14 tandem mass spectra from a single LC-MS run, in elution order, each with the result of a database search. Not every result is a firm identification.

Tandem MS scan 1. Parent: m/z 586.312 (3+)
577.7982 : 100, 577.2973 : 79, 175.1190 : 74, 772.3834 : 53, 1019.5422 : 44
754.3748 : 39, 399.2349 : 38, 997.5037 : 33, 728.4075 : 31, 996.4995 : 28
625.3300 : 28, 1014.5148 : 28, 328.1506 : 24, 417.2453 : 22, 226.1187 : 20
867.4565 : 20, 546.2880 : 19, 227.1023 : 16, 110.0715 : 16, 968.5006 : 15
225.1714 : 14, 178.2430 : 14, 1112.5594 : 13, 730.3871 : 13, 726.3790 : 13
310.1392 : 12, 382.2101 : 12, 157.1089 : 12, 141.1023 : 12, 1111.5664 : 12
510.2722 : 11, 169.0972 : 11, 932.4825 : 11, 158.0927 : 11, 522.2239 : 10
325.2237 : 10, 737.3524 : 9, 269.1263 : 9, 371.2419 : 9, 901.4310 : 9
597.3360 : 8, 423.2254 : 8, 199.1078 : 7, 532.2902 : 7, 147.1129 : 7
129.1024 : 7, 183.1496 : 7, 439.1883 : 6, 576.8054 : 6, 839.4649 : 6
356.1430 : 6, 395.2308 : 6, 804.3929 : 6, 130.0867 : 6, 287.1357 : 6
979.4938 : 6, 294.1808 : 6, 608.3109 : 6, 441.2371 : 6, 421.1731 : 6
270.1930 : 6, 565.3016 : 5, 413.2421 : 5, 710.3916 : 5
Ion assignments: y9 at 1019.5422, y6 at 728.4075, imm H at 110.0715, y13²⁺ at 730.3871, a2 at 141.1023, y9²⁺ at 510.2722, b2 at 169.0972, y4 at 532.2902, y1 at 147.1129, y1-H2O at 129.1024, y3 at 395.2308, y1-NH3 at 130.0867, y2 at 294.1808, y6-H2O at 710.3916
Peptide matches:
#1 APQPETIPGHPVHTFK picked at isotope +1 99%
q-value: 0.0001 | Order taken from the database: A1-P2, P4-I7, P8-H10, P11-V12

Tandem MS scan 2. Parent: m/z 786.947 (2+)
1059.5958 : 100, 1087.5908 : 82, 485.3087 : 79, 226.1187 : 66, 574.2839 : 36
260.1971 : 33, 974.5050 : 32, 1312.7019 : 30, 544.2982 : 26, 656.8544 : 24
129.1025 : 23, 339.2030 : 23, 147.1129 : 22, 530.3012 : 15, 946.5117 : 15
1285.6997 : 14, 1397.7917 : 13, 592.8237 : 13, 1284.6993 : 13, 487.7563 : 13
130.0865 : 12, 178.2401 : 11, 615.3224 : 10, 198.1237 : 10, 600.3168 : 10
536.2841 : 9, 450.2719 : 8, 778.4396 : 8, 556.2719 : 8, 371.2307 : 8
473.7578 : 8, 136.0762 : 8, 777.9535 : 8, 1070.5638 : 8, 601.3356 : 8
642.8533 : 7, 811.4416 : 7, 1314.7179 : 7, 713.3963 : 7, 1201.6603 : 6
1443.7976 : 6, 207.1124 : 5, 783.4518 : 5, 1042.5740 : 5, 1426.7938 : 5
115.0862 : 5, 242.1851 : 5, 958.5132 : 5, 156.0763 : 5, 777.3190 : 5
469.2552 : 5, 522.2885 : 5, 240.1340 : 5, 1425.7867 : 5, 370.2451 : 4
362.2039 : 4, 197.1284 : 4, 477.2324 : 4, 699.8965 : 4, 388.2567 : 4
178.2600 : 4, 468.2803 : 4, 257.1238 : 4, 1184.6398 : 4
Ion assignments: a9 at 1059.5958, b9 at 1087.5908, y4 at 485.3087, PQ internal at 226.1187, y2 at 260.1971, b8 at 974.5050, b11 at 1312.7019, b9²⁺ at 544.2982, b11²⁺ at 656.8544, y1-H2O at 129.1025, IPQ internal at 339.2030, y1 at 147.1129, a8 at 946.5117, a11 M+1 at 1285.6997, a12 at 1397.7917, b10²⁺ at 592.8237, a11 at 1284.6993, b8²⁺ at 487.7563, y1-NH3 at 130.0865, b5 at 615.3224, PQ-CO internal at 198.1237, y3-NH3 at 371.2307, imm Y at 136.0762, b9-NH3 at 1070.5638, b7 at 811.4416, b12²⁺ at 713.3963, y12 at 1443.7976, a7 at 783.4518, b12 M+1 at 1426.7938, y2-H2O at 242.1851, b2-H2O at 240.1340, b12 at 1425.7867, y3-H2O at 370.2451, PV internal at 197.1284, y3 at 388.2567, y4-NH3 at 468.2803, b10 at 1184.6398
Peptide matches:
#1 KESNRPVYIPQIK picked at isotope +1 99%
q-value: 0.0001 | Order taken from the database: E2-R5, P6-V7

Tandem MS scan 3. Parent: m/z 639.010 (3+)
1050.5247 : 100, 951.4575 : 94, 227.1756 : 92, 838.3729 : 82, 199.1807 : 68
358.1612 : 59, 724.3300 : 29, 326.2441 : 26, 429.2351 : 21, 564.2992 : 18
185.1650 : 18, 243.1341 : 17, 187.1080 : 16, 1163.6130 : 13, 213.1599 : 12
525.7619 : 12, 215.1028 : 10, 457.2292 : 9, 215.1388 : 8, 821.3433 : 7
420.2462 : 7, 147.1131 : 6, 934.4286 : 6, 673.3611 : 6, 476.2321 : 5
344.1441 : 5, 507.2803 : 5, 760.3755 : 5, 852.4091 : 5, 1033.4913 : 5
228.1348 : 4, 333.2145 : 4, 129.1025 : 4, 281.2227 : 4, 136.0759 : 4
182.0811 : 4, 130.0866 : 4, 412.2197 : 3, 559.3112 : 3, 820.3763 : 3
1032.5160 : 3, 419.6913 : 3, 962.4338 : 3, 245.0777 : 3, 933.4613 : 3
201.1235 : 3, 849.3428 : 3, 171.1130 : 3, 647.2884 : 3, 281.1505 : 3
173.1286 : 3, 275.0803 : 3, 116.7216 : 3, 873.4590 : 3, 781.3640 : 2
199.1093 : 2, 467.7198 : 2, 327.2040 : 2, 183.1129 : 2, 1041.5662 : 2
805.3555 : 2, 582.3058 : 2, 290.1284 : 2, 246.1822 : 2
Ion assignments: b2 at 187.1080, y1 at 147.1131, b7 at 760.3755, y1-H2O at 129.1025, y1-NH3 at 130.0866, y5 at 559.3112, b6 at 647.2884, b8 at 873.4590, y10 at 1041.5662
Peptide matches:
#1 VSDHHALIPTAVNPDLSK picked at isotope +1 75%
#2 none of these 25%

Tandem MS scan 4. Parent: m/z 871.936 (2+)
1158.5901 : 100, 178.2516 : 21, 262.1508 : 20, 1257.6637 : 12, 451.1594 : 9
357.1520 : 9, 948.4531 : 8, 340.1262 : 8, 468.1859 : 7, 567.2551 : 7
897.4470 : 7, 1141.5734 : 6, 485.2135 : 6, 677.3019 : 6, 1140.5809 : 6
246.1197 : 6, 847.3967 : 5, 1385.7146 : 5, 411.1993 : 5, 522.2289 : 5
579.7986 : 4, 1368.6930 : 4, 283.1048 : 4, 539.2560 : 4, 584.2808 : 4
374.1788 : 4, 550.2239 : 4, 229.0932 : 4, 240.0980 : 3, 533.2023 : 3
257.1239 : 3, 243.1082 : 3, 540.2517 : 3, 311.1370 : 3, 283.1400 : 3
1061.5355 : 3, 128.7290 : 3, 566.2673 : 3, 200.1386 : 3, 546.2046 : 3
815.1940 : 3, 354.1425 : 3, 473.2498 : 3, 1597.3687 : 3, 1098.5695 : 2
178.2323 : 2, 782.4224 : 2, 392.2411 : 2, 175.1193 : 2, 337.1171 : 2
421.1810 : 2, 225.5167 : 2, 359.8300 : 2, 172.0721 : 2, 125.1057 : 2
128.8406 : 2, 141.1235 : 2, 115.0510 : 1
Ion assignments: y10 at 1158.5901, y2 at 262.1508, y11 at 1257.6637, b4 at 357.1520, y8 at 948.4531, b4-NH3 at 340.1262, b5-NH3 at 468.1859, b6-NH3 at 567.2551, y10-NH3 at 1141.5734, b5 at 485.2135, y5 at 677.3019, y10-H2O at 1140.5809, y7 at 847.3967, y12 at 1385.7146, y4-H2O at 522.2289, y10²⁺ at 579.7986, y12-NH3 at 1368.6930, b6 at 584.2808, b3 at 229.0932, QQ internal at 257.1239, NQ internal at 243.1082, y9 at 1061.5355, b6-H2O at 566.2673, y1 at 175.1193, GN internal at 172.0721, b2 at 115.0510
Peptide matches:
#1 GGNQQVPLTGLHYDSR picked at isotope +1 99%
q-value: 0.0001 | Order taken from the database: G10-L11, H12-D14

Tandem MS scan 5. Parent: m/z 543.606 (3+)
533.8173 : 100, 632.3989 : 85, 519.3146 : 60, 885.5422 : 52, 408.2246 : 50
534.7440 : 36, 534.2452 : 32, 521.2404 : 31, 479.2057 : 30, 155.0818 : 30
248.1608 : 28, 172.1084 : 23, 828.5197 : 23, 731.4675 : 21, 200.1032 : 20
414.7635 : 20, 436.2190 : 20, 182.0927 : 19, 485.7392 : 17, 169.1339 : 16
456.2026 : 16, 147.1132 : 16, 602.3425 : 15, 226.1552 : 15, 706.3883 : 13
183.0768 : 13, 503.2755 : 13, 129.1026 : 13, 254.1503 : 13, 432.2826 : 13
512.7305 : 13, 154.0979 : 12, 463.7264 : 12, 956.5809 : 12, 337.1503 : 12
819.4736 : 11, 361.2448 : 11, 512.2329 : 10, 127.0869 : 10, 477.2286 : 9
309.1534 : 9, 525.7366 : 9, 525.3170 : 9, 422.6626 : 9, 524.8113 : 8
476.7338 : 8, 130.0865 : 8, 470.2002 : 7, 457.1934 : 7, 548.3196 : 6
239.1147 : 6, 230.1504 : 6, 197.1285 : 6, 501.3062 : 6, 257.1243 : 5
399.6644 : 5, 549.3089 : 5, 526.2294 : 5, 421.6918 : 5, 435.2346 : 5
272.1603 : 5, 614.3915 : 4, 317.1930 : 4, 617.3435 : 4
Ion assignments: y5 at 602.3425, y4 at 503.2755, y3 at 317.1930
Peptide matches:
#1 AHMVTADGSGVVWAAR picked at isotope +1 60%
#2 none of these 40%

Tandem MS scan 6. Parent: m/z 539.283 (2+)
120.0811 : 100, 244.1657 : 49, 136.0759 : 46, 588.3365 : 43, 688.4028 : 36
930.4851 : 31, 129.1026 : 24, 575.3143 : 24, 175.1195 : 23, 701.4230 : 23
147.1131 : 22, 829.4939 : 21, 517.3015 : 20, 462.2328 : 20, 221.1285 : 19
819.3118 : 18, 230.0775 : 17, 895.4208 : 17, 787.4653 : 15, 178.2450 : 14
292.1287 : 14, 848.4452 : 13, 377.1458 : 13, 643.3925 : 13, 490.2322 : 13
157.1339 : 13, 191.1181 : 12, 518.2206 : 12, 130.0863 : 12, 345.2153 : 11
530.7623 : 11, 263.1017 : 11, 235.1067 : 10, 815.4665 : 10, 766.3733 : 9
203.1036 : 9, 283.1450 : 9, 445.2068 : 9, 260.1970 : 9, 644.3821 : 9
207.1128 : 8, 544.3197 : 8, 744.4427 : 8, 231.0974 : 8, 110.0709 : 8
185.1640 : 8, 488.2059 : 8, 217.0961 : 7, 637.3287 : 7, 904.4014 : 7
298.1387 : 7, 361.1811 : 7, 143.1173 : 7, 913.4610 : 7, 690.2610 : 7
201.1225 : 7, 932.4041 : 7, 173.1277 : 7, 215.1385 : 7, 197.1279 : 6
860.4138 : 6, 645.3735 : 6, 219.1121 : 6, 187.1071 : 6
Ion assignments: imm F at 120.0811, y2 at 244.1657, y6 at 588.3365, y9 at 930.4851, y1-H2O at 129.1026, y7 at 701.4230, y1 at 147.1131, y5 at 517.3015, a4 at 462.2328, b3 at 377.1458, b4 at 490.2322, y1-NH3 at 130.0863, y3 at 345.2153, precursor-NH3²⁺ at 530.7623, b2 at 263.1017, a2 at 235.1067, y8 at 815.4665, y9-NH3 at 913.4610
Peptide matches:
#1 FDNLAATTPK 99%
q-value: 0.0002 | Order taken from the database: A6-T7

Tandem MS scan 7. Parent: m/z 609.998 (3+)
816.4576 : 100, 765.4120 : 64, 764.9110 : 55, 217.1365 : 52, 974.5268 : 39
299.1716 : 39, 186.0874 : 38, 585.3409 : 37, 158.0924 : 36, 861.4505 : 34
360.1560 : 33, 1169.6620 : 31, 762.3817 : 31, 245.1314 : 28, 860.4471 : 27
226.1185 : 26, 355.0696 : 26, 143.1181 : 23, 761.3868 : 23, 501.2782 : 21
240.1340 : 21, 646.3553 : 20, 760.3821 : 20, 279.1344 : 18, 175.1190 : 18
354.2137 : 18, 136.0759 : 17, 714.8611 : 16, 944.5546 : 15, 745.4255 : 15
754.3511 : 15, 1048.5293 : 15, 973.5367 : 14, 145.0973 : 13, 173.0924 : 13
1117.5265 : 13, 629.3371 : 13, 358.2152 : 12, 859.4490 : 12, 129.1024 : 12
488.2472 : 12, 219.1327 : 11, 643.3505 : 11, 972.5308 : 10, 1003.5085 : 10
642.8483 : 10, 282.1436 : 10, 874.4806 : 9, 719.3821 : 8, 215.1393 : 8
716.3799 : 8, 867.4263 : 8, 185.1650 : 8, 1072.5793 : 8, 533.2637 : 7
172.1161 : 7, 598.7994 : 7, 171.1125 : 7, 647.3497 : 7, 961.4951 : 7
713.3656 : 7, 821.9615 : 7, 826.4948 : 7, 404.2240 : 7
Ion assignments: y8 at 816.4576, y14²⁺ M+1 at 765.4120, y14²⁺ at 764.9110, b3 at 299.1716, b2 at 186.0874, y11²⁺ at 585.3409, a2 at 158.0924, PFD internal at 360.1560, y11 at 1169.6620, b15-H2O²⁺ at 761.3868, y1 at 175.1190, PQK internal at 354.2137, y9 at 944.5546, IPF internal at 358.2152, y12²⁺ M+1 at 643.3505, y12²⁺ at 642.8483, b3-NH3 at 282.1436, y13²⁺ at 716.3799, PFDPQK internal at 713.3656
Peptide matches:
#1 NAIPFDPQKPSVTSGIR picked at isotope +1 99%
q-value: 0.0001 | Order taken from the database: N1-A2, P7-Q8, P10-I16

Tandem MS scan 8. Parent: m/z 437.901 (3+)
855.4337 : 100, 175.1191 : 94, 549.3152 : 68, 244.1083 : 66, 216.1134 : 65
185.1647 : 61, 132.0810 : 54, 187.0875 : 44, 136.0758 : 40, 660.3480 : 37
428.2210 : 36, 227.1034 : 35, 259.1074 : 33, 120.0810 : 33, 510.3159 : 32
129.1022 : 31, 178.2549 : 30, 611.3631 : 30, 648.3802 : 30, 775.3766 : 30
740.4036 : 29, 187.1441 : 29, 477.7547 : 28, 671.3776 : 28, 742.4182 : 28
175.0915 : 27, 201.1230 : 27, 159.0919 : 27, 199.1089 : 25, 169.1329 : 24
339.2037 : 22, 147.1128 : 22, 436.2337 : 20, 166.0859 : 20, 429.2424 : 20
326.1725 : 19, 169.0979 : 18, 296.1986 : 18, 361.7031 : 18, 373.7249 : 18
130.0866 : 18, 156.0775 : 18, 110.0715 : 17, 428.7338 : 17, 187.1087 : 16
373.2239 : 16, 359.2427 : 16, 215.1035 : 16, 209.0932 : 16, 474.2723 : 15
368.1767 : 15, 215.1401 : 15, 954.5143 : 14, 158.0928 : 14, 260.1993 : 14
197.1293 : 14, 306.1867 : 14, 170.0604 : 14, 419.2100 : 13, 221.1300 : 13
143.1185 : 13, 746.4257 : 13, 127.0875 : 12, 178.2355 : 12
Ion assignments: y7 at 855.4337, y1 at 175.1191, b2 at 244.1083, a2 at 216.1134, y7²⁺ at 428.2210, y4 at 510.3159, y5 at 611.3631, y6 at 740.4036, y8²⁺ at 477.7547, imm W at 159.0919, y6-H2O²⁺ at 361.7031, imm H at 110.0715, y1-NH3 at 158.0928, y5²⁺ at 306.1867
Peptide matches:
#1 GWLVDETHVVR picked at isotope +1 99%
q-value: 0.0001 | Order taken from the database: G1-W2, H8-V10

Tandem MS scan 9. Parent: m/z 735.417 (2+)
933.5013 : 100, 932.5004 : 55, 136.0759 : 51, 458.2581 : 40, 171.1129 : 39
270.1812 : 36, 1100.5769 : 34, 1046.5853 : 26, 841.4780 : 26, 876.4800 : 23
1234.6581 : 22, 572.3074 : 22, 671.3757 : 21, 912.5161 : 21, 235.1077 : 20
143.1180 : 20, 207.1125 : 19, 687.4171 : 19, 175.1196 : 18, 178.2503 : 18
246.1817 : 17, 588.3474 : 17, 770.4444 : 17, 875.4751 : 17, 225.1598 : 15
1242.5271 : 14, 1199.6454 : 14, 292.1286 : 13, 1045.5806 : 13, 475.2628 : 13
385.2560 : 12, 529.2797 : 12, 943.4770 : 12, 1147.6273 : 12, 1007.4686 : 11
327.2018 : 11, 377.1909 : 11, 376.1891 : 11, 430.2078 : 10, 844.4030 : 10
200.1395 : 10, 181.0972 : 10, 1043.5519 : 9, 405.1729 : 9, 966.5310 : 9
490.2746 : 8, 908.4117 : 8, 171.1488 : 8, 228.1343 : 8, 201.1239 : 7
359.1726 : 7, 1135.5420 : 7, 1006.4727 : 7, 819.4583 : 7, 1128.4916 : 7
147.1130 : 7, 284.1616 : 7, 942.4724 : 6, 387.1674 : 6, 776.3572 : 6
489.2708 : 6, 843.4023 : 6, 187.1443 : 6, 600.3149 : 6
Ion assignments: y4 at 458.2581, b2 at 171.1129, b3 at 270.1812, y11 at 1100.5769, y8 at 841.4780, y5 at 572.3074, y6 at 671.3757, y9 at 912.5161, a2 at 143.1180, y2 at 246.1817, y7 at 770.4444, y12 at 1199.6454, AVVG internal at 327.2018, y10 at 1043.5519, VGMA internal at 359.1726, y1 at 147.1130
Peptide matches:
#1 VAVVGMAAVVNPDVK picked at isotope +1 99%
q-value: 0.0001 | Order taken from the database: V1-A2, P12-D13

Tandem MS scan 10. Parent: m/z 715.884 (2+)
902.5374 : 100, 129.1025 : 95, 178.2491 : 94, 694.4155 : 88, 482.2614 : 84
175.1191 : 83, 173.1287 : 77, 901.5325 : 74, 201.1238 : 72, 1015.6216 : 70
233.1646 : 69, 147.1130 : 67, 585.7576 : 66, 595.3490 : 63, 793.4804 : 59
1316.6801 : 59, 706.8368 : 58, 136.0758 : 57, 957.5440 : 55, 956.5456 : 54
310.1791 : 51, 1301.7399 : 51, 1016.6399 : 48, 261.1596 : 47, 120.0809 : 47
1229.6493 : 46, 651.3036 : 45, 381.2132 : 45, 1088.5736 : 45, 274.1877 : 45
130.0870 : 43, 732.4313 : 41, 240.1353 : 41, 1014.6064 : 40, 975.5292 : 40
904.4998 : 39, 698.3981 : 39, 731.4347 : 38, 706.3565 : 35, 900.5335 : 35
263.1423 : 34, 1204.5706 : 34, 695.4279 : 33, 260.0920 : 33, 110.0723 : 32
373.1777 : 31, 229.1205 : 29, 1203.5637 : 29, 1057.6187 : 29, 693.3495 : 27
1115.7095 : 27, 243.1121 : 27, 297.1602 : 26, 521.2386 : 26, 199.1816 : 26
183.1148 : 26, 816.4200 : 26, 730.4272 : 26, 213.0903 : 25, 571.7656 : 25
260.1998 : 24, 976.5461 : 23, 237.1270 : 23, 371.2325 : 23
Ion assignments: y1-H2O at 129.1025, y6 at 694.4155, y4 at 482.2614, a2 at 173.1287, b2 at 201.1238, y1 at 147.1130, y5 at 595.3490, y7 at 793.4804, y12 at 1316.6801, imm Y at 136.0758, y8 M+1 at 957.5440, y8 at 956.5456, y2 at 310.1791, y11 at 1229.6493, y3 at 381.2132, y1-NH3 at 130.0870, b3-H2O at 240.1353, b4 at 373.1777, b2-H2O at 183.1148
Peptide matches:
#1 LSGDTYVVLTAYK picked at isotope +1 99%
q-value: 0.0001 | Order taken from the database: G3-D4

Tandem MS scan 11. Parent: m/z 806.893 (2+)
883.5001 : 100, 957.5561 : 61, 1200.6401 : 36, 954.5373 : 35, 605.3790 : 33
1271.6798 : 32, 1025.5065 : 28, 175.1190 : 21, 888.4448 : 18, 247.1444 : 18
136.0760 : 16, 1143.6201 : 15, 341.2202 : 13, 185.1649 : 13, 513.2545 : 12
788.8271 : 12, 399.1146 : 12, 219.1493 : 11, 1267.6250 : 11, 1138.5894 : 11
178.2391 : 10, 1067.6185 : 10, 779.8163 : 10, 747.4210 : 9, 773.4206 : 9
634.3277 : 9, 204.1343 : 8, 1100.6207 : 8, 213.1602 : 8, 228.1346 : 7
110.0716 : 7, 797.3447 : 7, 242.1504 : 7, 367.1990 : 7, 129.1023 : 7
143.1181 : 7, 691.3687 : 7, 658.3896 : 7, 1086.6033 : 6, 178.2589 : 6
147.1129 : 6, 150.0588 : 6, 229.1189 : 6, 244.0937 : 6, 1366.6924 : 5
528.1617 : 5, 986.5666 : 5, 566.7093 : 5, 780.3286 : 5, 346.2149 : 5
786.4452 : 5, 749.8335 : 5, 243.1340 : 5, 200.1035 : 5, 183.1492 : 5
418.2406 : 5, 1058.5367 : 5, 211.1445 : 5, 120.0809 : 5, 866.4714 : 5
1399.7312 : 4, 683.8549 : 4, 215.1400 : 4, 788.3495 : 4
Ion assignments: y8 at 883.5001, y9 at 954.5373, y1 at 175.1190, b4-H2O at 399.1146, y10 at 1067.6185, b5-H2O at 528.1617, y7 at 786.4452, y8-NH3 at 866.4714
Peptide matches:
#1 EN[Deamidated]GDELAPGVNELVR 75%
#2 none of these 25%

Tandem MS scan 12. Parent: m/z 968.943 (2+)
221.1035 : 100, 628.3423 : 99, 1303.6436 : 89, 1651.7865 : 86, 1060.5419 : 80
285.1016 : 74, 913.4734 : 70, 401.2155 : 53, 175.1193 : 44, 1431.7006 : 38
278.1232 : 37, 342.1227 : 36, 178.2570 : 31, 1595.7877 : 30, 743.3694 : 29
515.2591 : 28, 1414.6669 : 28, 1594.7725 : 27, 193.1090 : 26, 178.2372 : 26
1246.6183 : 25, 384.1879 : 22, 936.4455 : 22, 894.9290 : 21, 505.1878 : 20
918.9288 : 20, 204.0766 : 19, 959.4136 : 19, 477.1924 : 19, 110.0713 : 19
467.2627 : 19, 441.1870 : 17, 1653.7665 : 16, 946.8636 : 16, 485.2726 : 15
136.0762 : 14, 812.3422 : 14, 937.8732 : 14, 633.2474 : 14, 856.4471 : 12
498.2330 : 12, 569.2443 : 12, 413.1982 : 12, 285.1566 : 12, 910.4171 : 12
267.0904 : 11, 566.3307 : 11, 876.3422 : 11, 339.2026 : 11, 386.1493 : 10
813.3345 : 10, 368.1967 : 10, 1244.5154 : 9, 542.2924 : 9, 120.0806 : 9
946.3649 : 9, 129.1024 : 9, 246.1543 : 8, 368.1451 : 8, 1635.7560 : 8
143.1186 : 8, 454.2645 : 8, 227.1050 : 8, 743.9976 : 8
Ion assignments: b2-CH4SO at 221.1035, y5 at 628.3423, y11 at 1303.6436, y14 at 1651.7865, y9 at 1060.5419, b2 at 285.1016, y8 at 913.4734, y3 at 401.2155, y1 at 175.1193, y12 at 1431.7006, b3-CH4SO at 278.1232, b3 at 342.1227, y13 M+1 at 1595.7877, y6 at 743.3694, y4 at 515.2591, y12-NH3 at 1414.6669, y13 at 1594.7725, y10 at 1246.6183, y3-NH3 at 384.1879, precursor-CH4SO²⁺ at 936.4455, y15²⁺ at 894.9290, b4 at 505.1878, b8-CH4SO at 959.4136, a4 at 477.1924, imm H at 110.0713, b4-CH4SO at 441.1870, imm Y at 136.0762, b7-CH4SO at 812.3422, b5 at 633.2474, y7 at 856.4471, y4-NH3 at 498.2330, b5-CH4SO at 569.2443, b2-H2O at 267.0904, b7 at 876.3422, imm F at 120.0806, PE internal at 227.1050
Peptide matches:
#1 M[Oxidation]HGYQGWFGLDINPER picked at isotope +1 99%
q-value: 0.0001 | Order taken from the database: P14-E15

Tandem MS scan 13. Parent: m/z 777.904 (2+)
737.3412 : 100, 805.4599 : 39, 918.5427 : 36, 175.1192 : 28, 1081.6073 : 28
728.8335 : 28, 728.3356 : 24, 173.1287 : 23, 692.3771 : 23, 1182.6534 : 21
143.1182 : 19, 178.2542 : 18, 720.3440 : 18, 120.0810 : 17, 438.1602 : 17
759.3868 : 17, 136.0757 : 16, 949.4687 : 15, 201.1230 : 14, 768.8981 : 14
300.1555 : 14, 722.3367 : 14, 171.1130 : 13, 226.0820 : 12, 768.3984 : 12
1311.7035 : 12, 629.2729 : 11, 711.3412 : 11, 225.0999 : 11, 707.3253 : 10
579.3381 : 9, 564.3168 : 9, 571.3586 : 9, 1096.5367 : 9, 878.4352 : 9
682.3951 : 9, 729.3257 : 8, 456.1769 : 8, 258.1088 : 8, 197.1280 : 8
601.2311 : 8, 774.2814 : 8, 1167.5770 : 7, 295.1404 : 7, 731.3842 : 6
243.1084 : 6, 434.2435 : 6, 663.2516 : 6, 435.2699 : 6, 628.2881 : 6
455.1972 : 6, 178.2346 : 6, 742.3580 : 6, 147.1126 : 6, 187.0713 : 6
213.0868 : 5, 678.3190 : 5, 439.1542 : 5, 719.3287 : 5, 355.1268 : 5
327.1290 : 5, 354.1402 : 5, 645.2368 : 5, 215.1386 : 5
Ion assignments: y6 at 805.4599, y7 at 918.5427, y1 at 175.1192, y8 at 1081.6073, y5 at 692.3771, y9 at 1182.6534, imm F at 120.0810, imm Y at 136.0757, precursor-NH3²⁺ at 768.8981, b2-NH3 at 226.0820, precursor-H2O²⁺ at 768.3984, y10 at 1311.7035, b2-H2O at 225.0999, y4 at 564.3168, b4-NH3 at 456.1769, b2 at 243.1084, y3 at 435.2699, b3-NH3 at 355.1268, b3-H2O at 354.1402
Peptide matches:
#1 QNETYIIQEFIR picked at isotope +1 99%
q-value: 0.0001 | Order taken from the database: Q1-N2, F10-I11

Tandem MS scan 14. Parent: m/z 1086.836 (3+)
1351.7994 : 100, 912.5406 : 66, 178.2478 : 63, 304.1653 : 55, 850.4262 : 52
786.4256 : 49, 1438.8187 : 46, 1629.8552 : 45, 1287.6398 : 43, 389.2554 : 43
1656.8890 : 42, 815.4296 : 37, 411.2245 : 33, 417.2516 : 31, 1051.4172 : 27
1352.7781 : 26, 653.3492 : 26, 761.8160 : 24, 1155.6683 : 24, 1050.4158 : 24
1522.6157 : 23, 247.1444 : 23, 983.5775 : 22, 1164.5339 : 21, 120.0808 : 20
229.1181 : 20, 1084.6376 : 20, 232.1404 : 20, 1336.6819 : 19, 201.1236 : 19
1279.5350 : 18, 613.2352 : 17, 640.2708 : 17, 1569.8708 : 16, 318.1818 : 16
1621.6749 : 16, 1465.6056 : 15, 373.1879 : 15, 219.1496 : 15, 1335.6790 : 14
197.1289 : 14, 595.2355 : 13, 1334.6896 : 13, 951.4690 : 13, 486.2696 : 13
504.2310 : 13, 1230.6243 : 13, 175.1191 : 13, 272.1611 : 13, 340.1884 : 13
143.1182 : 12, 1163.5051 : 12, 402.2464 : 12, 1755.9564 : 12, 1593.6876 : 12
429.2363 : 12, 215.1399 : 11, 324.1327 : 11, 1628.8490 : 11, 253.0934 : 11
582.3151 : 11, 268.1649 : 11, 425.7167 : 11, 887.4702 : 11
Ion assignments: y8 at 850.4262, y8-CH4SO at 786.4256, y14-CH4SO at 1287.6398, imm F at 120.0808, y2 at 232.1404, b6 at 613.2352, b6-H2O at 595.2355, y9 at 951.4690, y13-CH4SO at 1230.6243, y1 at 175.1191, y4 at 402.2464, b3 at 324.1327, b2 at 253.0934, y8²⁺ at 425.7167, y9-CH4SO at 887.4702
Peptide matches:
#1 DHAGMTPSGMTFSTLAGMIGGGTQTPGFM[Oxidation]GIGR picked at isotope +1 90%
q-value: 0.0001 | Order taken from the database: D1-H2, G4-T6, P7-Q24, P26-M29, G30-I31

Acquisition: This one is from Moorella thermoacetica ATCC 39073. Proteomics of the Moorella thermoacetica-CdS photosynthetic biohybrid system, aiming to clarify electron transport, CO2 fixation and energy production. Sample conditions: strain: ATCC 39073. Enzymatic digestion was performed using trypsin. Recorded with HCD fragmentation (instrument: Orbitrap Fusion Lumos).